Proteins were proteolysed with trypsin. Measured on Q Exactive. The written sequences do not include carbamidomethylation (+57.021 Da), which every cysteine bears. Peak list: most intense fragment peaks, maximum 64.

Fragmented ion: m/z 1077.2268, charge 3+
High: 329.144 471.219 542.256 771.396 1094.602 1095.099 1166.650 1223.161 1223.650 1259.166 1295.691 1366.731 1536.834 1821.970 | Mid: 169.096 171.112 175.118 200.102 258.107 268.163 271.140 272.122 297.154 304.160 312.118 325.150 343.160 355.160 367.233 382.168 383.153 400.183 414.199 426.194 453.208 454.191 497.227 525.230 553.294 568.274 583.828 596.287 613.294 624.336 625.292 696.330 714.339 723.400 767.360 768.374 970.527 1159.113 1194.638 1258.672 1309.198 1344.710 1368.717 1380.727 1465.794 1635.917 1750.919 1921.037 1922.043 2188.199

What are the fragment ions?
169.10: internal-PA; 171.11: internal-AV; 175.12: y1; 200.10: internal-AQ; 258.11: internal-QE; 268.16: internal-PAV; 271.14: b3; 272.12: internal-EAA; 304.16: y2; 329.14: internal-AQE; 343.16: internal-EAAA; 355.16: internal-GAEP; 367.23: internal-PAVV; 382.17: b4-H2O; 383.15: b4-NH3; 400.18: b4; 453.21: b5-H2O; 454.19: b5-NH3; 471.22: b5; 525.23: b6-NH3; 542.26: b6; 553.29: internal-PAVVAD; 583.83: y11^2; 613.29: b7; 696.33: b8-H2O; 714.34: b8; 767.36: b9-H2O; 771.40: y7; 970.53: y9; 1094.60: y22^2; 1095.10: y22^2 isotope; 1159.11: y23^2; 1166.65: y11; 1194.64: y24^2; 1223.16: y25^2; 1258.67: y26^2; 1259.17: y26^2 isotope; 1295.69: y12; 1309.20: y27^2; 1344.71: y28^2; 1366.73: y13; 1465.79: y14; 1536.83: y15; 1635.92: y16; 1750.92: y17; 1821.97: y18; 1921.04: y19; 1922.04: y19 isotope; 2188.20: y22

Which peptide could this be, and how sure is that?
AAQEAAATAGAEPAVVADVAVAEPVAKPAAVEER
Reliability: 0.99
Next best: none in contention

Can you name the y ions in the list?
y1, y2, y7, y9, y11, y12, y13, y14, y15, y16, y17, y18, y19, y22, y23, y24, y25, y26, y27 and y28.

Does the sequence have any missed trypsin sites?
None present.